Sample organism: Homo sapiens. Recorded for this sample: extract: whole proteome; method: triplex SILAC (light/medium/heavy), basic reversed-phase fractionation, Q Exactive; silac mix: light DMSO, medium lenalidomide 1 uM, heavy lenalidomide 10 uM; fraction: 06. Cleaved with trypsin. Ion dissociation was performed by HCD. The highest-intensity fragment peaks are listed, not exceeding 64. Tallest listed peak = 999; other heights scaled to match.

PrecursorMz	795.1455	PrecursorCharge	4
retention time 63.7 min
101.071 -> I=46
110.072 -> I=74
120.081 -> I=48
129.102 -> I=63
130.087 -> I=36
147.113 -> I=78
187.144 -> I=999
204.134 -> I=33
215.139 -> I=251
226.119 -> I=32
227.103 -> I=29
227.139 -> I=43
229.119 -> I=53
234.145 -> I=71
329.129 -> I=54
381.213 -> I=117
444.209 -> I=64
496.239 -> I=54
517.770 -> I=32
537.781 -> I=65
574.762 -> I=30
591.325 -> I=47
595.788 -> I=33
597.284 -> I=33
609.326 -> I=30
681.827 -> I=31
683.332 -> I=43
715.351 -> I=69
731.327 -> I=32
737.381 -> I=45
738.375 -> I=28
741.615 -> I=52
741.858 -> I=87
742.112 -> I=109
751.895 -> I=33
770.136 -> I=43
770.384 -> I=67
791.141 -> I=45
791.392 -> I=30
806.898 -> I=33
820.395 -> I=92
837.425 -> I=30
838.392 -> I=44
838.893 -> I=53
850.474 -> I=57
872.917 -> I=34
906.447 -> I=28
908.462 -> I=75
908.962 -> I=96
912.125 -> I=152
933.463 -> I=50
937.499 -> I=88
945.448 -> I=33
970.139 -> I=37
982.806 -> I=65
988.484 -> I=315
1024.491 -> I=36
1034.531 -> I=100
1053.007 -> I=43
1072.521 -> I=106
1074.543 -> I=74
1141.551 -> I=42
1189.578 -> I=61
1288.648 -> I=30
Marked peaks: y1 (147.113); y2 (234.145); y3 (381.213); y4 (496.239); y5 (609.326); y6 (737.381); y7 (850.474); y8 (937.499); y9 (1074.543); y9^2 (537.781); y10 (1189.578); y11 (1288.648); y13^2 (751.895); y16^2 (908.462); y17^2 (988.484); y19^2 (1072.521); y19^3 (715.351); y24^3 (912.125); y27^4 (741.615); b2 (215.139); b5 (444.209); b10 (1034.531); b10^2 (517.770); b13^2 (681.827); b16^2 (838.392); b18^2 (945.448); y1-H2O (129.102); y1-NH3 (130.087); a2 (187.144); internal PE (227.103); internal DL (229.119); internal PAC(cam) (329.129); internal PEKVH (591.325); imm(Q) (101.071); imm(H) (110.072); imm(F) (120.081); b16^2 isotope (838.893); y16^2 isotope (908.962)
Potential peptides: {"TLGGDPEKVHPAC(cam)PTDLTVDHSLQIDFSK": 0.99}
Formula: C138H217N37O47S; Calculated mass: 3176.5448 Da; Precursor error: +2.5 ppm; Bonds covered: 17 of 28; Taxon: Homo sapiens; Measured neutral mass: 3176.553 Da